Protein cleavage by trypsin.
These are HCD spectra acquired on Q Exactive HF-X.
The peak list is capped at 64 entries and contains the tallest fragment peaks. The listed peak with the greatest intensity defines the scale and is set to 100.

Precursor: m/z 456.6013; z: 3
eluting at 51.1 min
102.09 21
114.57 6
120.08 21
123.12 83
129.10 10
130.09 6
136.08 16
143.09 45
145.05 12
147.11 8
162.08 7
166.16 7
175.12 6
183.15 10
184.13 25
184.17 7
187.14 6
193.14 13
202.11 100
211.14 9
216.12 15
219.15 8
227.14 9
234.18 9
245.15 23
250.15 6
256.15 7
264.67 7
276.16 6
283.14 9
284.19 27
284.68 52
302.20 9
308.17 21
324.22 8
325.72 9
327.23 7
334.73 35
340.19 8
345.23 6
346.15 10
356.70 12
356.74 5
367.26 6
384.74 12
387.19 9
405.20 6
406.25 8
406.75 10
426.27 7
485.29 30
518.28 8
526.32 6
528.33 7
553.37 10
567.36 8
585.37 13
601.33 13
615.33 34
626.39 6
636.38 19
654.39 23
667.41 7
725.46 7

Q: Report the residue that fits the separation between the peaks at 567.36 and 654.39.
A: A difference of 87.03 is observed; it matches serine (S), residue mass 87.03.

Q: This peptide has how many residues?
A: 12 amino acid residues.

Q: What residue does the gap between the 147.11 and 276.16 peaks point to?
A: Between the peaks lies a gap of 129.05, matching glutamate (E), for which the residue mass is 129.04.

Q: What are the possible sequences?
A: LRLPSSVPLEEK (confidence 0.99)

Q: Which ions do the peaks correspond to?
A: 129.10 = y1-H2O; 130.09 = y1-NH3; 147.11 = y1; 276.16 = y2; 284.19 = b5²⁺; 308.17 = y5²⁺; 387.19 = y3-H2O; 405.20 = y3; 518.28 = y4; 567.36 = b5; 615.33 = y5; 626.39 = a6; 636.38 = b6-H2O; 654.39 = b6

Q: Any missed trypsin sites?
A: 1 (after R2).

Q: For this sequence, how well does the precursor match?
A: Compared with the calculated m/z (456.6013), the error amounts to 0.0 ppm.

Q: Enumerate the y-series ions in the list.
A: y1, y2, y3, y4 and y5.